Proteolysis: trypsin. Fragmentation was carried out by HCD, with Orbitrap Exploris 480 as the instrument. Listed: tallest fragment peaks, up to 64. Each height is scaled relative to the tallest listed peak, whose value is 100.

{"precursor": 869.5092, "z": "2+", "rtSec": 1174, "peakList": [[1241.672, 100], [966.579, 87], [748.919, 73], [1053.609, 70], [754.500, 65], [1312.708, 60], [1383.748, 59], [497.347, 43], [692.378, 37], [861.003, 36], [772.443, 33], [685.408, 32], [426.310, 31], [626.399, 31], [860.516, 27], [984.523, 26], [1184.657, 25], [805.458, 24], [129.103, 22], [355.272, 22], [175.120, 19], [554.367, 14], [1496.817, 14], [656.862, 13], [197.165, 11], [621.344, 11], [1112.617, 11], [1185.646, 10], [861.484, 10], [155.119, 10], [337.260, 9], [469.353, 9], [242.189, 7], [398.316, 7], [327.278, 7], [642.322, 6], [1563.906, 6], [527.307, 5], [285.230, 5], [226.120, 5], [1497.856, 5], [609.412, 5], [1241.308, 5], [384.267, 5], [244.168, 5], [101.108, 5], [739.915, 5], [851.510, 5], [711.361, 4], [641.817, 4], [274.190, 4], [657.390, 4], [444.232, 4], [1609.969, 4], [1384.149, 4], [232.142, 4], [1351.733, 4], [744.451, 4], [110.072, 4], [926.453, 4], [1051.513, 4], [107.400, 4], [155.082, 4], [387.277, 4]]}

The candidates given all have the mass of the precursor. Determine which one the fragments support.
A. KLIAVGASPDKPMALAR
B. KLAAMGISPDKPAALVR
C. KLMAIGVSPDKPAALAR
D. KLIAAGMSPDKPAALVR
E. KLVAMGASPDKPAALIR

Which one? D, KLIAAGMSPDKPAALVR. Matching b and y ions: 12 for A, 19 for B, 6 for C, 29 for D and 6 for E.

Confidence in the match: near certain, 99%
Interpreted peaks: 175.120 is y1 | 274.190 is y2 | 387.277 is y3 | 626.399 is y6 | 754.500 is y7 | 966.579 is y9 | 1053.609 is y10 | 527.307 is y10(2+) | 1184.657 is y11 | 1241.672 is y12 | 621.344 is y12(2+) | 1312.708 is y13 | 656.862 is y13(2+) | 1383.748 is y14 | 692.378 is y14(2+) | 1496.817 is y15 | 748.919 is y15(2+) | 805.458 is y16(2+) | 242.189 is b2 | 355.272 is b3 | 426.310 is b4 | 497.347 is b5 | 554.367 is b6 | 685.408 is b7 | 772.443 is b8 | 984.523 is b10 | 1112.617 is b11 | 1351.733 is b14 | 1563.906 is b16 | 851.510 is y8-H2O | 739.915 is y15-H2O(2+) | 337.260 is b3-H2O | 101.108 is a1 | 327.278 is a3 | 398.316 is a4 | 469.353 is a5 | 744.451 is a8 | 860.516 is precursor-H2O(2+) | 861.003 is precursor-NH3(2+)